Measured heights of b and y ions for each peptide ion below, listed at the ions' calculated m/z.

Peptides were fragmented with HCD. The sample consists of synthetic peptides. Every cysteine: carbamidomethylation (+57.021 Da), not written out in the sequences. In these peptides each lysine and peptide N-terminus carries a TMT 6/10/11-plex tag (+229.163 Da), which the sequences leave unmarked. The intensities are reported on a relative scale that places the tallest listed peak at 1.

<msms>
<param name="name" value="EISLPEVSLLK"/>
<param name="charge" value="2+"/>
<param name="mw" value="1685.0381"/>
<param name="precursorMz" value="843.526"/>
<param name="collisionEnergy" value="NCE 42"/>
<mz_values>359.21 376.28 472.30 489.36 559.33 602.44 672.41 689.48 769.47 788.54 898.51 917.59 997.58 1014.64 1084.61 1127.72 1197.69 1214.76 1327.84</mz_values>
<intensity_values>1.00 0.63 0.48 0.29 0.92 0.12 0.37 0.19 0.02 0.08 0.12 0.03 0.04 0.26 0.05 0.02 0.01 0.03 0.01</intensity_values>
<annotation>"b_1" "y_1" "b_2" "y_2" "b_3" "y_3" "b_4" "y_4" "b_5" "y_5" "b_6" "y_6" "b_7" "y_7" "b_8" "y_8" "b_9" "y_9" "y_10"</annotation>
</msms>

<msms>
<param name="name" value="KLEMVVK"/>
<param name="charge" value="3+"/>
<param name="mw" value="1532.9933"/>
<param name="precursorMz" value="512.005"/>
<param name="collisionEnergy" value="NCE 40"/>
<mz_values>294.22 350.76 376.28 415.28 475.34 480.80 530.34 574.41 579.87 587.43 705.45 829.55 834.50 947.58 960.60 1059.66</mz_values>
<intensity_values>0.25 0.15 0.56 1.00 0.49 0.68 0.53 0.24 0.21 0.08 0.24 0.11 0.13 0.14 0.12 0.11</intensity_values>
<annotation>"b_1++" "b_2++" "y_1" "b_3++" "y_2" "b_4++" "b_5++" "y_3" "b_6++" "b_1" "y_4" "b_3" "y_5" "y_6" "b_4" "b_5"</annotation>
</msms>

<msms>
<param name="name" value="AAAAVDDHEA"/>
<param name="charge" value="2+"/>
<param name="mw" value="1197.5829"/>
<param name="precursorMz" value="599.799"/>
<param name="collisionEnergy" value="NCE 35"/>
<mz_values>301.21 356.16 372.24 443.28 471.18 490.75 514.32 555.27 586.21 613.39 728.41 843.44 980.50</mz_values>
<intensity_values>0.09 0.14 0.08 0.14 0.07 0.36 0.31 0.33 0.02 0.13 0.31 1.00 0.03</intensity_values>
<annotation>"b_1" "y_3" "b_2" "b_3" "y_4" "b_8++" "b_4" "b_9++" "y_5" "b_5" "b_6" "b_7" "b_8"</annotation>
</msms>